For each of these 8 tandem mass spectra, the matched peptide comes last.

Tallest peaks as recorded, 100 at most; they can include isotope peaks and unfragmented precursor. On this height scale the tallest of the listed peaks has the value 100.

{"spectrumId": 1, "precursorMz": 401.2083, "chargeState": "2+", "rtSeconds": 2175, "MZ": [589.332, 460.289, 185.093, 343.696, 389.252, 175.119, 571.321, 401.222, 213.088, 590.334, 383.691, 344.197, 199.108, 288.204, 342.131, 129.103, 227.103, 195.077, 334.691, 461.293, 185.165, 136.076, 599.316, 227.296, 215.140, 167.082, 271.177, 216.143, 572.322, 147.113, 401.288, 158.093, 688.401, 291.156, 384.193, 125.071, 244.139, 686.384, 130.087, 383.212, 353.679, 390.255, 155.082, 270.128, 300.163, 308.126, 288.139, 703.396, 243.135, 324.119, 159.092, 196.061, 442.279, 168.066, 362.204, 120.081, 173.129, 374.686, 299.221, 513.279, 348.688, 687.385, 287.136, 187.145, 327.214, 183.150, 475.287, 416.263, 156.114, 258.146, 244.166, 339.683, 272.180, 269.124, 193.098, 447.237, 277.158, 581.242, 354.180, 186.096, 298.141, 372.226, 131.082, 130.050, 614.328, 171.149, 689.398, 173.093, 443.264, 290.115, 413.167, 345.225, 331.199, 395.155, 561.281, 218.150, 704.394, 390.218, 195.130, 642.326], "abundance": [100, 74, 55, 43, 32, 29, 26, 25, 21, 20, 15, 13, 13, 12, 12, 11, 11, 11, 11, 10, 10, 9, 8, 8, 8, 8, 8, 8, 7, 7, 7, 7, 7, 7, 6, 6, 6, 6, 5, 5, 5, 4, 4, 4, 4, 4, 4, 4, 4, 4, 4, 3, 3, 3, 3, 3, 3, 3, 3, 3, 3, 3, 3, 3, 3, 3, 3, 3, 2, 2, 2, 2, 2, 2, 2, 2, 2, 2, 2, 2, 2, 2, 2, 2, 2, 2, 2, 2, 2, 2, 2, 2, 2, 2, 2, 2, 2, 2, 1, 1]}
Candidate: DPEATLR
Est. probability: 99%
Matched peaks:
175.119,y1+ +R
288.204,y2+ +L
389.252,y3+ +T
460.289,y4+ +A
589.332,y5+ +E
686.384,y6+ +P
343.696,y6++
213.088,b2+ +DP
342.131,b3+ +E
413.167,b4+ +A
158.093,y1-NH3+
271.177,y2-NH3+
372.226,y3-NH3+
442.279,y4-H2O+
443.264,y4-NH3+
571.321,y5-H2O+
334.691,y6-H2O++
195.077,b2-H2O+
324.119,b3-H2O+
395.155,b4-H2O+
185.093,a2+
155.082,internal AT-H2O
173.093,internal AT
187.145,internal TL-CO
199.108,internal PE-CO
215.140,internal TL
227.103,internal PE
298.141,internal PEA
186.096,a2+ isotope
272.180,y2-NH3+ isotope
344.197,y6++ isotope
390.255,y3+ isotope
461.293,y4+ isotope
572.322,y5-H2O+ isotope
590.334,y5+ isotope
687.385,y6+ isotope

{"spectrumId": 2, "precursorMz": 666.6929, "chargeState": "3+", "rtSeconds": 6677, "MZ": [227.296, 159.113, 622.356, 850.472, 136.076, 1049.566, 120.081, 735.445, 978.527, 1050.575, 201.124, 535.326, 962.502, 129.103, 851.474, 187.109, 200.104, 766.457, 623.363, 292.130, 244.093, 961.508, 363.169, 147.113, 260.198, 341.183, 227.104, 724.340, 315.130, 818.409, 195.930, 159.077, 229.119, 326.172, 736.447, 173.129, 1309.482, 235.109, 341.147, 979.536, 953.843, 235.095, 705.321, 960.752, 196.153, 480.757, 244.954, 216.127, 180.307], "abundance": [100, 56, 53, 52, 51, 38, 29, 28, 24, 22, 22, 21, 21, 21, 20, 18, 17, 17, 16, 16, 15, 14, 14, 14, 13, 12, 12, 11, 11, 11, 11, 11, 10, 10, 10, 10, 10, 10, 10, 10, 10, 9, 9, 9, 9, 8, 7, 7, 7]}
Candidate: SVYQSASLIAQDISFQLK
Est. probability: 90%
Matched peaks:
147.113,y1+ +K
260.198,y2+ +L
535.326,y4+ +FQ
622.356,y5+ +S
735.445,y6+ +I
850.472,y7+ +D
978.527,y8+ +Q
1049.566,y9+ +A
187.109,b2+ +SV
129.103,y1-H2O+
961.508,y8-NH3+
480.757,y8-H2O++
705.321,b7-H2O+
818.409,b8-H2O+
159.113,a2+
159.077,internal SA
173.129,internal SL-CO
200.104,internal AQ
201.124,internal SL
229.119,internal DI
235.109,internal SF
244.093,internal QD
292.130,internal YQ
315.130,internal AQD
363.169,internal SFQ
120.081,immonium F
136.076,immonium Y
623.363,y5+ isotope
736.447,y6+ isotope
851.474,y7+ isotope
979.536,y8+ isotope
1050.575,y9+ isotope

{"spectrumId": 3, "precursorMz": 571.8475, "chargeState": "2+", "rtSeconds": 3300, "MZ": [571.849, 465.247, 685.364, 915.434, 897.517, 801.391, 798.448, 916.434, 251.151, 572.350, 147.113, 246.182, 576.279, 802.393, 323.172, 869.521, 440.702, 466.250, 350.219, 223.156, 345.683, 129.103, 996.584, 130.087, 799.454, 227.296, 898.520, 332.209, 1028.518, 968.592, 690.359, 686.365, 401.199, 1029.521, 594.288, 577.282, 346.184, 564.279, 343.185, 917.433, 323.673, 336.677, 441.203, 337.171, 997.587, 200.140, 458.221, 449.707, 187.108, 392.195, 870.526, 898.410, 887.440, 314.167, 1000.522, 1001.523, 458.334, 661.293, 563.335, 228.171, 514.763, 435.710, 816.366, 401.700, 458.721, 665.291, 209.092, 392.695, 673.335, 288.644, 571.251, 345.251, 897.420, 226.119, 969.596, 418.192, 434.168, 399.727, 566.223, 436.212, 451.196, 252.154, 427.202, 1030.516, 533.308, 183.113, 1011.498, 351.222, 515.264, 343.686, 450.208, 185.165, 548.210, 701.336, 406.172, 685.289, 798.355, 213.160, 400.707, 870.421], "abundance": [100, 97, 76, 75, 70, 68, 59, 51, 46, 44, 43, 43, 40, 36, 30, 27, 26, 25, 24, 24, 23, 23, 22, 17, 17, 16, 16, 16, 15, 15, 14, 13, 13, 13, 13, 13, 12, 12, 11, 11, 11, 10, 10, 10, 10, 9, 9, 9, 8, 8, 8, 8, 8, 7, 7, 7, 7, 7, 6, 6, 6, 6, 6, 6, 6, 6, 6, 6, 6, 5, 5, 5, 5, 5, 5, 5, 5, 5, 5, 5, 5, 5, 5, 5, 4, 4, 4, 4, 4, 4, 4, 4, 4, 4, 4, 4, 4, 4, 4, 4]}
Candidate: RISVNDLVVK
Est. probability: 90%
Matched peaks:
147.113,y1+ +K
246.182,y2+ +V
345.251,y3+ +V
458.334,y4+ +L
685.364,b6+
343.185,b6++
798.448,b7+ +L
399.727,b7++
897.517,b8+ +V
996.584,b9+ +V
129.103,y1-H2O+
130.087,y1-NH3+
228.171,y2-H2O+
869.521,a8+
968.592,a9+
563.335,parent-NH3++
571.849,parent++
343.686,b6++ isotope
572.350,parent++ isotope
686.365,b6+ isotope
799.454,b7+ isotope
870.526,a8+ isotope
898.520,b8+ isotope
969.596,a9+ isotope
997.587,b9+ isotope

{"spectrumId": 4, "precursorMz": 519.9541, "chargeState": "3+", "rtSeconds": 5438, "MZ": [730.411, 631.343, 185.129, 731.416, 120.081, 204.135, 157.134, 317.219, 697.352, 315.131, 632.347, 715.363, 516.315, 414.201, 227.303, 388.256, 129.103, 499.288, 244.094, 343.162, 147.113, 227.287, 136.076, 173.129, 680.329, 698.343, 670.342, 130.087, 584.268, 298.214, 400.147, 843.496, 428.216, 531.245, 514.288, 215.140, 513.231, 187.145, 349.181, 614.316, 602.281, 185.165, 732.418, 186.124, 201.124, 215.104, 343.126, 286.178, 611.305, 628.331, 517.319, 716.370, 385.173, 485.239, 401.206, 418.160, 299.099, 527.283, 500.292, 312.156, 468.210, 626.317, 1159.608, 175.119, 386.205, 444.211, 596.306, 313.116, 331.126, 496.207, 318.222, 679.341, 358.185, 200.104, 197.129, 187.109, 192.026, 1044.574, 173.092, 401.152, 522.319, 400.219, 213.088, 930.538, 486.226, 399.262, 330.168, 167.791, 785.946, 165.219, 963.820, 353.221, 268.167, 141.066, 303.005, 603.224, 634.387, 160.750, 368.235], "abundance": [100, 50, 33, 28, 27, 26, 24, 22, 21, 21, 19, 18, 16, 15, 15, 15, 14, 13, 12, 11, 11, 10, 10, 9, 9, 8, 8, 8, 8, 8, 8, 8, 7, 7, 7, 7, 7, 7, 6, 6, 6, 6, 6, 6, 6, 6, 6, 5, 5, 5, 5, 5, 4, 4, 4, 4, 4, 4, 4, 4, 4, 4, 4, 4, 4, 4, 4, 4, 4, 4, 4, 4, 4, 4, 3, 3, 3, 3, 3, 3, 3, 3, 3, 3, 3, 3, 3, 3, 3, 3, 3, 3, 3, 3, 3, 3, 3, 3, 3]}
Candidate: IALTDNSIVDQALGK
Est. probability: 99%
Matched peaks:
147.113,y1+ +K
204.135,y2+ +G
317.219,y3+ +L
388.256,y4+ +A
516.315,y5+ +Q
631.343,y6+ +D
730.411,y7+ +V
843.496,y8+ +I
1044.574,y10+ +NS
1159.608,y11+ +D
185.129,b2+ +IA
298.214,b3+ +L
399.262,b4+ +T
514.288,b5+ +D
628.331,b6+ +N
715.363,b7+ +S
129.103,y1-H2O+
130.087,y1-NH3+
186.124,y2-H2O+
187.109,y2-NH3+
499.288,y5-NH3+
614.316,y6-NH3+
611.305,b6-NH3+
697.352,b7-H2O+
698.343,b7-NH3+
157.134,a2+
173.129,internal SI-CO
187.145,internal LT-CO
197.129,internal LT-H2O
200.104,internal QA
201.124,internal SI
215.104,internal VD
215.140,internal LT
244.094,internal DQ
268.167,internal ALT-H2O
286.178,internal ALT
312.156,internal LTD-H2O
313.116,internal TDN-H2O
315.131,internal DQA
330.168,internal LTD
331.126,internal TDN
343.162,internal VDQ
401.206,internal ALTD
414.201,internal VDQA
418.160,internal TDNS
428.216,internal DQAL
444.211,internal LTDN
318.222,y3+ isotope
500.292,y5-NH3+ isotope
517.319,y5+ isotope
632.347,y6+ isotope
716.370,b7+ isotope
731.416,y7+ isotope
732.418,y7+ 2nd isotope

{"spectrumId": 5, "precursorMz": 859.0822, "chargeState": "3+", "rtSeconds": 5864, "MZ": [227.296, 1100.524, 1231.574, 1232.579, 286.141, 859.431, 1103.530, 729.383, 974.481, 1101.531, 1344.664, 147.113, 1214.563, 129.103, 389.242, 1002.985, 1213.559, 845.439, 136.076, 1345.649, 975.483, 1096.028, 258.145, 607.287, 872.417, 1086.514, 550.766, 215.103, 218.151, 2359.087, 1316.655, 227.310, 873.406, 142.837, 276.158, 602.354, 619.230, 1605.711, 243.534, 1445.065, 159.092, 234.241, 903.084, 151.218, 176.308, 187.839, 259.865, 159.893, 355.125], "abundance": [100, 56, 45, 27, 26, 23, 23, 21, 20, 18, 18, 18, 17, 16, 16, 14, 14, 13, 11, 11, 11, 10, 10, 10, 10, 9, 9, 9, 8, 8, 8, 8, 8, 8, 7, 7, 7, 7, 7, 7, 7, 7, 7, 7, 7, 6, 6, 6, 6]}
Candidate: EASALRDELDMLQEENENVLEK
Est. probability: 90%
Matched peaks:
147.113,y1+ +K
276.158,y2+ +E
389.242,y3+ +L
602.354,y5+ +NV
845.439,y7+ +NE
974.481,y8+ +E
1103.530,y9+ +E
872.417,b8+
1100.524,b10+ +LD
550.766,b10++
1231.574,b11+ +M
1344.664,b12+ +L
129.103,y1-H2O+
258.145,y2-H2O+
1086.514,y9-NH3+
1214.563,y10-NH3+
1213.559,b11-H2O+
607.287,b11-H2O++
1316.655,a12+
975.483,y8+ isotope
1101.531,b10+ isotope
1232.579,b11+ isotope

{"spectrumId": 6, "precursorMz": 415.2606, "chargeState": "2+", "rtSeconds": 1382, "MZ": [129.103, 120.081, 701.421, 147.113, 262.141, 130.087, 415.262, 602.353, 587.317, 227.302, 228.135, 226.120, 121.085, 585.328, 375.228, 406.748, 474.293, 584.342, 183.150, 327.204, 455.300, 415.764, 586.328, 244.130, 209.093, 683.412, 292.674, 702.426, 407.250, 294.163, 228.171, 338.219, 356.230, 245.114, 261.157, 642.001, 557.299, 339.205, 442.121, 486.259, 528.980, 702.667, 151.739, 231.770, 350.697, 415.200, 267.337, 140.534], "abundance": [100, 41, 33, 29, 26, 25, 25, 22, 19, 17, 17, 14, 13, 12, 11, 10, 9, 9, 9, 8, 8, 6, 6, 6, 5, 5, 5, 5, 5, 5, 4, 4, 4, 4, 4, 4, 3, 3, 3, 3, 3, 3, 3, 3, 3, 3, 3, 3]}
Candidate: KVQVIDK
Est. probability: 99%
Matched peaks:
147.113,y1+ +K
262.141,y2+ +D
375.228,y3+ +I
474.293,y4+ +V
602.353,y5+ +Q
701.421,y6+ +V
228.171,b2+ +KV
356.230,b3+ +Q
455.300,b4+ +V
683.412,b6+ +ID
129.103,y1-H2O+
130.087,y1-NH3+
244.130,y2-H2O+
245.114,y2-NH3+
584.342,y5-H2O+
585.328,y5-NH3+
292.674,y5-H2O++
338.219,b3-H2O+
339.205,b3-NH3+
406.748,parent-NH3++
415.262,parent++
228.135,internal VQ
327.204,internal VQV
407.250,parent-NH3++ isotope
415.764,parent++ isotope
586.328,y5-NH3+ isotope
702.426,y6+ isotope

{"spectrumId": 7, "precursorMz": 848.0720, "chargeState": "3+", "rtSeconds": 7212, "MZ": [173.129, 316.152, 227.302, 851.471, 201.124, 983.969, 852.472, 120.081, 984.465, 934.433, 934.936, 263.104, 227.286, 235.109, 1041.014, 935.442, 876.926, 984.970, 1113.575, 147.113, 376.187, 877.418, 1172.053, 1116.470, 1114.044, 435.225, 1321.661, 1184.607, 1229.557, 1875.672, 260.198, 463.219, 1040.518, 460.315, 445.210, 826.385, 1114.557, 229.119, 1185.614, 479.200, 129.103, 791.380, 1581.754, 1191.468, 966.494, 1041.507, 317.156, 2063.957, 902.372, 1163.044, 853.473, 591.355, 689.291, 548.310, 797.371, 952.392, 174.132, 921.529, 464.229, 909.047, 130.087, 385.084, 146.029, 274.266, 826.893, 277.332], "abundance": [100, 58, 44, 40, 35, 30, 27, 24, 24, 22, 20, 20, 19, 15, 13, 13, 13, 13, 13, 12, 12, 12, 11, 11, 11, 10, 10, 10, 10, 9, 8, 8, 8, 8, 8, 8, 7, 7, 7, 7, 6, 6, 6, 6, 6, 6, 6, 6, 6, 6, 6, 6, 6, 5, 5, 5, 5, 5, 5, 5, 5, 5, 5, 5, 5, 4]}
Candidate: SLDFLVDTASGDHAFDPYMSLLK
Est. probability: 90%
Matched peaks:
147.113,y1+ +K
260.198,y2+ +L
460.315,y4+ +SL
591.355,y5+ +M
851.471,y7+ +PY
966.494,y8+ +D
1113.575,y9+ +F
1184.607,y10+ +A
1321.661,y11+ +H
876.926,y16++
934.433,y17++ +D
983.969,y18++ +V
1040.518,y19++ +L
1114.044,y20++ +F
201.124,b2+ +SL
316.152,b3+ +D
463.219,b4+ +F
129.103,y1-H2O+
130.087,y1-NH3+
1163.044,y21-NH3++
445.210,b4-H2O+
173.129,a2+
435.225,a4+
229.119,internal LD
235.109,internal DF-CO
263.104,internal DF
376.187,internal LDF
479.200,internal PYMS
120.081,immonium F
174.132,a2+ isotope
317.156,b3+ isotope
852.472,y7+ isotope
853.473,y7+ 2nd isotope
934.936,y17++ isotope
935.442,y17++ 2nd isotope
984.465,y18++ isotope
984.970,y18++ 2nd isotope
1041.014,y19++ isotope
1041.507,y19++ 2nd isotope
1185.614,y10+ isotope

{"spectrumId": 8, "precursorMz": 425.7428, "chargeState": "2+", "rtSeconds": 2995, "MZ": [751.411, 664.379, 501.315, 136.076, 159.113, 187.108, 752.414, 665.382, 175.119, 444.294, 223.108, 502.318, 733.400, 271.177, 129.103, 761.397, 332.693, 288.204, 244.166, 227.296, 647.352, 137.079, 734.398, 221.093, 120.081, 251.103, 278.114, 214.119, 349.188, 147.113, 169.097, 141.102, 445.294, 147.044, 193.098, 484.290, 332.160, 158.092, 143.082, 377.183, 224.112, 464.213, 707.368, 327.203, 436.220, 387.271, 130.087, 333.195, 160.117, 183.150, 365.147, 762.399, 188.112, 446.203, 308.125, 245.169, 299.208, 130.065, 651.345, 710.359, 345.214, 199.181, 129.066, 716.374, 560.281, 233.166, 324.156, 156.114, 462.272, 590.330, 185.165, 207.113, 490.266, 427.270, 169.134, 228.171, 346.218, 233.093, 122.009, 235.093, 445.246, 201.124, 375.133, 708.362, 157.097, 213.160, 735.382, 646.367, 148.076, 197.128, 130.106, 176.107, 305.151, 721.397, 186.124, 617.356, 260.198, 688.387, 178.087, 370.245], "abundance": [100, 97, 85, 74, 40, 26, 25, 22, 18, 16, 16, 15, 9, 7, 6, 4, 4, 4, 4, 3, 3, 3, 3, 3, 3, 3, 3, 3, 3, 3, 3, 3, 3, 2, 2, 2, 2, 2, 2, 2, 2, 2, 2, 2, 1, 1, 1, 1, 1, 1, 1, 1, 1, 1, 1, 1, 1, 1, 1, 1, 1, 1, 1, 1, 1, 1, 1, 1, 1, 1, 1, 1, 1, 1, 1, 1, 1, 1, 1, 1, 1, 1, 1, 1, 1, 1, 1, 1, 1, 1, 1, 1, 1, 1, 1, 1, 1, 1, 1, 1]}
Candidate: VSYGGVLR
Est. probability: 99%
Matched peaks:
175.119,y1+ +R
288.204,y2+ +L
387.271,y3+ +V
444.294,y4+ +G
501.315,y5+ +G
664.379,y6+ +Y
332.693,y6++
751.411,y7+ +S
187.108,b2+ +VS
464.213,b5+ +YGG
158.092,y1-NH3+
271.177,y2-NH3+
370.245,y3-NH3+
484.290,y5-NH3+
647.352,y6-NH3+
733.400,y7-H2O+
169.097,b2-H2O+
332.160,b3-H2O+
446.203,b5-H2O+
159.113,a2+
436.220,a5+
129.103,internal GV-CO
157.097,internal GV
185.165,internal VL-CO
193.098,internal YG-CO
213.160,internal VL
214.119,internal GGV
221.093,internal YG
223.108,internal SY-CO
233.093,internal SY-H2O
251.103,internal SY
278.114,internal YGG
308.125,internal SYG
327.203,internal GGVL
365.147,internal SYGG
377.183,internal YGGV
136.076,immonium Y
130.106,internal GV-CO isotope
137.079,immonium Y isotope
160.117,a2+ isotope
188.112,b2+ isotope
224.112,internal SY-CO isotope
333.195,y6++ isotope
445.294,y4+ isotope
502.318,y5+ isotope
665.382,y6+ isotope
734.398,y7-H2O+ isotope
752.414,y7+ isotope

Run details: Origin (species): Arabidopsis thaliana. Enzyme: trypsin. For these measurements the instrument was Orbitrap Exploris 480 and fragmentation was done by HCD.